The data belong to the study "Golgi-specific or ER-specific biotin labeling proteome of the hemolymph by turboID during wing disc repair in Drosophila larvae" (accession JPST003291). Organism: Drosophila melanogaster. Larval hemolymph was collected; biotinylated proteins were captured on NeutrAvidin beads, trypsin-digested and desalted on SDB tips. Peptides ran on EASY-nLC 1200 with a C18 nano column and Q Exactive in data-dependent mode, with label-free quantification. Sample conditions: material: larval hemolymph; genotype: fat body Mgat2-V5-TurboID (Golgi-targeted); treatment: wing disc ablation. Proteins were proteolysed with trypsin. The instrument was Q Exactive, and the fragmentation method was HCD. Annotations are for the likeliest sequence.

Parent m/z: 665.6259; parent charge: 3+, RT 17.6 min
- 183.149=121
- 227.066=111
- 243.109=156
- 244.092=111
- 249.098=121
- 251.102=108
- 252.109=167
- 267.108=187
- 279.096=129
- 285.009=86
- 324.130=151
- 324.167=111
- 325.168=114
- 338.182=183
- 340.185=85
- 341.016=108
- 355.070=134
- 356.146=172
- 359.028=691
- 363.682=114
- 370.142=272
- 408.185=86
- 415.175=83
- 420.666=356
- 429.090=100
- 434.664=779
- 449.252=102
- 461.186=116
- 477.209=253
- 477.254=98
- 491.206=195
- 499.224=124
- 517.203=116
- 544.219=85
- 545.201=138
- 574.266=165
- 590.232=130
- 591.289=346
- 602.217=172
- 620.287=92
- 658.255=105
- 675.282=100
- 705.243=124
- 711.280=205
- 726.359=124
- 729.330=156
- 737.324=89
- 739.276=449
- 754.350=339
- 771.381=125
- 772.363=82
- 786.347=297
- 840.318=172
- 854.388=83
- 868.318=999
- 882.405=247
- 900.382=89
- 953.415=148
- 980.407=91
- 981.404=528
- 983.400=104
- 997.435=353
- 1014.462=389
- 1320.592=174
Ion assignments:
675.28	y5
1014.46	y8
279.10	b2
545.20	b4
602.22	b5
739.28	b6
370.14	b6++
868.32	b7
434.66	b7++
981.40	b8
491.21	b8++
1320.59	b11
729.33	b12++
786.35	b13++
243.11	y2-H2O
244.09	y2-NH3
658.26	y5-NH3
900.38	y7-NH3
997.44	y8-NH3
499.22	y8-NH3++
620.29	y10-NH3++
251.10	a2
517.20	a4
711.28	a6
953.42	a8
249.10	EH-H2O internal
252.11	HN internal
267.11	EH internal
324.13	EHG internal
340.19	EIP internal
415.18	HNY internal
461.19	EHGH internal
591.29	PLEHN internal
754.35	PLEHNY internal
Top hit: YDEHGHEIPLEHNYQN, 0.99
Modifications: none
Explained intensity: 64%
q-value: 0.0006
Measured neutral mass: 1993.856 Da
Termini: one end was not made by the enzyme
Residues the ladder does not order: Y1-D2, E3-H4, P9-E11, Y14-N16